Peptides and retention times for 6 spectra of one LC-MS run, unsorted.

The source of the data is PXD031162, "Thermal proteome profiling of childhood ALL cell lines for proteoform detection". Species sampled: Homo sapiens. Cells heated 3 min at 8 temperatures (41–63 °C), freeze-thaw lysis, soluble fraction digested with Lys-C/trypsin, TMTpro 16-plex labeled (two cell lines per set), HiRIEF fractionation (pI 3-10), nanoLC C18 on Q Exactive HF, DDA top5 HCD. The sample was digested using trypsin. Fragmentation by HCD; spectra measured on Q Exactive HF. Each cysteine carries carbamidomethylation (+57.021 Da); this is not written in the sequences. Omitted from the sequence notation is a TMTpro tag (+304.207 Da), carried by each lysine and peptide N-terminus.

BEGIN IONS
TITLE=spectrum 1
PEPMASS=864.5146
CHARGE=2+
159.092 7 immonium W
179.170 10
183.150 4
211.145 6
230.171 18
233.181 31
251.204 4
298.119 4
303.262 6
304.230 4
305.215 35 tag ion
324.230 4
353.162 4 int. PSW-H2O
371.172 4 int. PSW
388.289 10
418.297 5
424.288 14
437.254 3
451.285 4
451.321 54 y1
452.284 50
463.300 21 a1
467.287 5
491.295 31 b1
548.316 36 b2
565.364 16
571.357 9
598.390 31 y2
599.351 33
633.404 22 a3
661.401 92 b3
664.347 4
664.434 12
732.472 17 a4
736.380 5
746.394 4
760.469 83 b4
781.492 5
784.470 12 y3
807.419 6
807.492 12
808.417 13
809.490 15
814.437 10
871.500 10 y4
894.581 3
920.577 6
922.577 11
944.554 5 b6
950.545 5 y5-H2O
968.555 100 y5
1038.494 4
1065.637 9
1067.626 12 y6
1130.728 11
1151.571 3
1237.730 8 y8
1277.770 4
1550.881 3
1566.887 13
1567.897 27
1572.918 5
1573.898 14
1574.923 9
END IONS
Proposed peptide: WGLVPSWFK
Chance of being right: 99%
Also possible: none
Eluted at 57.1 min

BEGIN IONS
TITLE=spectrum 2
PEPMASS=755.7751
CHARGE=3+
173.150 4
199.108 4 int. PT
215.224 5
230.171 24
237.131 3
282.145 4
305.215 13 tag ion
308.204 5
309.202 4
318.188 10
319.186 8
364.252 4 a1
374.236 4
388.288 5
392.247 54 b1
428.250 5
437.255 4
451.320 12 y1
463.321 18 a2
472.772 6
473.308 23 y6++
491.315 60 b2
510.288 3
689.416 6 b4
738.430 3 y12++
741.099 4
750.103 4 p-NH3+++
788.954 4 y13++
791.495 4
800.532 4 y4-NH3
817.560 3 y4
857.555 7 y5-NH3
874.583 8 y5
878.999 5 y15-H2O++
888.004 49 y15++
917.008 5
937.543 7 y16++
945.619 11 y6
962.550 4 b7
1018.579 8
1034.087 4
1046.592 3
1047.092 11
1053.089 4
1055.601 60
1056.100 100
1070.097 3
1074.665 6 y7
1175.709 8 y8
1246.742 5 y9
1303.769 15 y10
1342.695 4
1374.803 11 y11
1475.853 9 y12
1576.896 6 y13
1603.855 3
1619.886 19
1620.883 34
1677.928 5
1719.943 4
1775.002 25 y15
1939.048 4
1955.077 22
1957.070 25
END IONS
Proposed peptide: SVPTTTAGATEAGPLRK
Chance of being right: 99%
Also possible: none
Eluted at 32.4 min

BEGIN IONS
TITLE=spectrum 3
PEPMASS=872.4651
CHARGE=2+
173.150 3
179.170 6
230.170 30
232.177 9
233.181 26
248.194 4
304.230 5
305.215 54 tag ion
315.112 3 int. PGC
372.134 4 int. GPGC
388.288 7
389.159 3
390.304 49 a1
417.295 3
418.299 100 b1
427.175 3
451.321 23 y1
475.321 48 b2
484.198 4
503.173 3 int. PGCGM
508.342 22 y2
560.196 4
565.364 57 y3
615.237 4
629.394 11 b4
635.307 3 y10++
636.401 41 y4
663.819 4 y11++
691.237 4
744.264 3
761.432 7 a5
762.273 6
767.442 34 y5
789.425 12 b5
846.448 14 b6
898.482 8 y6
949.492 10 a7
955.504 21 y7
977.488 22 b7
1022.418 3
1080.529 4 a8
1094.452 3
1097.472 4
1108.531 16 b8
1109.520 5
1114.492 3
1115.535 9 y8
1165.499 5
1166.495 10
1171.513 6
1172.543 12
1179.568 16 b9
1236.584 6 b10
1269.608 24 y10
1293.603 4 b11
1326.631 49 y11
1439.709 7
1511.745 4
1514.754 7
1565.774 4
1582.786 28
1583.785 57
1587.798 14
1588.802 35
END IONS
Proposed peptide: LGPGCGMMAGGK
Chance of being right: 99%
Also possible: none
Eluted at 37.4 min

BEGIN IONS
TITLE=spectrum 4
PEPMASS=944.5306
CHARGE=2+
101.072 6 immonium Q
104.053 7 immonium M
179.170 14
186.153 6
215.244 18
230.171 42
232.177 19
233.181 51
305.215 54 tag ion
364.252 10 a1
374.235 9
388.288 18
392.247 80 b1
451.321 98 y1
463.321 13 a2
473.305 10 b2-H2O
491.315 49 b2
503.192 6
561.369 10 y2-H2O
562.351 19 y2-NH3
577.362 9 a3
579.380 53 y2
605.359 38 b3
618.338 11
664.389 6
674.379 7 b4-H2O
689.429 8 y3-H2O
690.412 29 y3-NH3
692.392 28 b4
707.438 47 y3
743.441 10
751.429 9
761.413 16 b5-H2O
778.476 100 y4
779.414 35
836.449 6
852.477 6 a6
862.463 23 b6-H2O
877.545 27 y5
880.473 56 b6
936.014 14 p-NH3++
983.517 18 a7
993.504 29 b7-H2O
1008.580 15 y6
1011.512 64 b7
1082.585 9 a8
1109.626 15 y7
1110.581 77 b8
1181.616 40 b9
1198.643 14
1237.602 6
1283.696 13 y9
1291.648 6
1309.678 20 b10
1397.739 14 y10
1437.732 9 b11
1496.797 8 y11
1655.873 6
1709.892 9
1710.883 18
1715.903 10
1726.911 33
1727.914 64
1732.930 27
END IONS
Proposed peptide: SVNSSTMVAQQK
Chance of being right: 99%
Also possible: none
Eluted at 30.4 min

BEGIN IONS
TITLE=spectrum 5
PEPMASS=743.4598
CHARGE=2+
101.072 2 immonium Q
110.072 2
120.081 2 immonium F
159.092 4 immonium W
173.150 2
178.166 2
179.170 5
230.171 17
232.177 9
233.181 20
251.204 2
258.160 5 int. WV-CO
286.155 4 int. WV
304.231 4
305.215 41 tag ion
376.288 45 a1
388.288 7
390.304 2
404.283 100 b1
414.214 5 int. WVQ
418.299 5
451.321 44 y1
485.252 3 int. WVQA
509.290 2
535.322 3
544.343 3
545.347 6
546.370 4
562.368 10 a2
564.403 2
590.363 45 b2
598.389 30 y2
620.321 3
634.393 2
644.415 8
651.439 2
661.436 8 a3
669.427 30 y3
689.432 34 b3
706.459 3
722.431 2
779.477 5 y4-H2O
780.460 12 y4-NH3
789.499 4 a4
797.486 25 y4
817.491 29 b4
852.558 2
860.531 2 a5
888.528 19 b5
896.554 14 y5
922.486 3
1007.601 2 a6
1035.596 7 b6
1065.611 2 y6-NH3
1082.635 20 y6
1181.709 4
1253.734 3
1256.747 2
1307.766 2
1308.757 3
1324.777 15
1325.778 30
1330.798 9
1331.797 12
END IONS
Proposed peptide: VWVQAFK
Chance of being right: 99%
Also possible: none
Eluted at 47.9 min

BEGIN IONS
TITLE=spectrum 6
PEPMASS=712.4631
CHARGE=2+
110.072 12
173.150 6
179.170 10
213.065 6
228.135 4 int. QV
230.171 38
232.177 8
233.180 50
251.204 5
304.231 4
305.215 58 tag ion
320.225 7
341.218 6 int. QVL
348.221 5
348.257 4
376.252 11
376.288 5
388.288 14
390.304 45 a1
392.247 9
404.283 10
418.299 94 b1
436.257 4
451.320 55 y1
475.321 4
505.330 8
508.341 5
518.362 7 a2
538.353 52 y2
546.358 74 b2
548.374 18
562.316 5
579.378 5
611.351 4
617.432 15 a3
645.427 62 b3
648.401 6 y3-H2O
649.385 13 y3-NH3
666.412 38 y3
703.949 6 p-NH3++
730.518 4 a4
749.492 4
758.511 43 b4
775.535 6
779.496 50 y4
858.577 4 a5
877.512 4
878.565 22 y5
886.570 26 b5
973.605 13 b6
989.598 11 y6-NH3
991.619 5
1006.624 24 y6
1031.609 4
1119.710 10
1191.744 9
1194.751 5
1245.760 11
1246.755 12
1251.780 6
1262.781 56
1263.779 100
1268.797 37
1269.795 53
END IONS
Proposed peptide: IQVLQSK
Chance of being right: 99%
Also possible: none
Eluted at 38.4 min